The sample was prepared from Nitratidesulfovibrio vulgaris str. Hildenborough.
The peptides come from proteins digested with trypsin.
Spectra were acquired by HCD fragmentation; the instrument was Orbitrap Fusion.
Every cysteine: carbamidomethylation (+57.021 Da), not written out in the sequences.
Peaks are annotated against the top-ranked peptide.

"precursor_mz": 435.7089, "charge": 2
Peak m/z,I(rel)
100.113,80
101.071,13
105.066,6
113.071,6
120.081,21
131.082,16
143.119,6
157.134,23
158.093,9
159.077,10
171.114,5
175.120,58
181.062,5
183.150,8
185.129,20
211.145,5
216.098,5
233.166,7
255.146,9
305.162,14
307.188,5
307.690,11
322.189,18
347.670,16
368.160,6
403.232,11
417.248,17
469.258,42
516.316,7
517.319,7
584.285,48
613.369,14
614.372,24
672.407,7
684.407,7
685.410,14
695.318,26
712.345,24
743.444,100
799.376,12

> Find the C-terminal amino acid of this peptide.
R, arginine.

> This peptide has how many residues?
A total of 7 residues.

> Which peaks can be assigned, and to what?
- Imm-Q, 101.071
- Imm-F, 120.081
- a2, 131.082
- y1-NH3, 158.093
- b2, 159.077
- y1, 175.120
- internal-SQ, 216.098
- y2-NH3, 305.162
- y2, 322.189
- y5-H2O++, 347.670
- y3, 469.258
- y4, 584.285
- y5-NH3, 695.318
- y5, 712.345
- y6, 799.376

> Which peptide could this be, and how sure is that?
1. ASQDFFR (very high)